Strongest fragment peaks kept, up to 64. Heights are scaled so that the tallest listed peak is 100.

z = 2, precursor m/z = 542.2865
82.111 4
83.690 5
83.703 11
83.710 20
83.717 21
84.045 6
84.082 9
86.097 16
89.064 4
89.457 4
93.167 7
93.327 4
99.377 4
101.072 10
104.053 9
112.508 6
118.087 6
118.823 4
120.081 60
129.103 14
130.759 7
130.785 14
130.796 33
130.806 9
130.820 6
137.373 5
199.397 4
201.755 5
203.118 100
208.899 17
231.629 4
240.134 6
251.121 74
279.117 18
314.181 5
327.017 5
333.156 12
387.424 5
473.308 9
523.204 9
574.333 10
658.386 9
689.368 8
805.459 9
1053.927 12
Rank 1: FMFGQKLNV, probability 99%
Elemental formula: C51H78N12O12S
Bond coverage: 4 of 8
Protein match: Heterogeneous nuclear ribonucleoprotein L (HNRNPL, P14866)
Species: Homo sapiens
Neutral mass: 1082.558 Da
Order taken from the database: F1-M2, G4-Q5, K6-N8
Ions assigned: 251.121 -> a2 | 120.081 -> immonium F | 279.117 -> b2 | 86.097 -> immonium L/I | 333.156 -> internal FGQ | 101.072 -> immonium Q | 805.459 -> y7 | 104.053 -> immonium M | 473.308 -> y4 | 658.386 -> y6 | 84.082 -> immonium K-NH3 | 84.045 -> immonium Q-NH3 | 118.087 -> y1 | 314.181 -> internal GQK

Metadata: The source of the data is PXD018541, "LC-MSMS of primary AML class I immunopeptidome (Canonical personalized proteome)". The sample derives from Homo sapiens. Conditions of this sample: material: leukemic blasts; clinical group: acute myeloid leukemia; extract: MHC class I peptides. Undigested sample; no protease applied. The instrument used was Q Exactive HF.